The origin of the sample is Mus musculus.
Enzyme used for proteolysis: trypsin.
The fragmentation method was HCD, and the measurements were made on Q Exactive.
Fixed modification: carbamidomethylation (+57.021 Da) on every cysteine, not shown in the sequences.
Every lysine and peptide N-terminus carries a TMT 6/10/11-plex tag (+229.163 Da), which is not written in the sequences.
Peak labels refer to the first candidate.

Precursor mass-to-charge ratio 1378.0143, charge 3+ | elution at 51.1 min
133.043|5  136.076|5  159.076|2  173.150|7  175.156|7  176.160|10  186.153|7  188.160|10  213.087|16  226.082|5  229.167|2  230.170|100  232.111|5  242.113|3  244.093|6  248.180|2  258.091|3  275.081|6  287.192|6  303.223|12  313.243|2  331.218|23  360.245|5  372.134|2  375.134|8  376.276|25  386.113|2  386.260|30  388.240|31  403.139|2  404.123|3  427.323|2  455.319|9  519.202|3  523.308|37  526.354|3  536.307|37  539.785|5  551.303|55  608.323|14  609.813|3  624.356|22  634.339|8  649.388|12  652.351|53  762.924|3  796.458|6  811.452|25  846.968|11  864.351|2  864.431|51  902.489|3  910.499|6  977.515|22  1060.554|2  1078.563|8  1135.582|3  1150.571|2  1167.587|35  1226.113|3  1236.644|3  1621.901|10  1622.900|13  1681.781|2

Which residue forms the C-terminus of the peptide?
Lysine, i.e. K.

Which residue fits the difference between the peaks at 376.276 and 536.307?
The observed gap, 160.031, agrees with the residue mass of cysteine (C) with carbamidomethylation, 160.031.

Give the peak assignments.
133.043 imm(C(cam))
136.076 imm(Y)
159.076 internal TG
213.087 internal PD
226.082 internal NE-H2O
230.170 cleaved tag
244.093 internal NE
258.091 internal PC
275.081 internal CN
303.223 a1
331.218 b1
360.245 a2
372.134 internal PCN
375.134 internal CVD
376.276 y1
386.113 internal NEC-H2O
388.240 b2
403.139 internal CNQ
404.123 internal NEC
427.323 internal PK-CO
455.319 internal PK
519.202 internal PCNF
523.308 a3
526.354 internal APK
536.307 y2
551.303 b3
624.356 a4
634.339 b4-H2O
649.388 y3
652.351 b4
762.924 y8²⁺
796.458 y4
811.452 y9²⁺
846.968 y10²⁺
864.431 b6
902.489 y11-NH3²⁺
910.499 y5
977.515 b7
1060.554 b8-H2O
1078.563 b8
1135.582 b9
1167.587 y7
1226.113 y16²⁺
1621.901 y9
1622.900 y9 M+1
1681.781 b14

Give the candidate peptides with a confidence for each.
TGYTPDITGTACVDLNECNQAPKPCNFICK (prob. 0.99)

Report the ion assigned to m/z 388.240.
The peak at m/z 388.240 is assigned to b2, which represents the first 2 residues (TG), charge 1+.

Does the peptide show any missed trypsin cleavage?
Count: 0.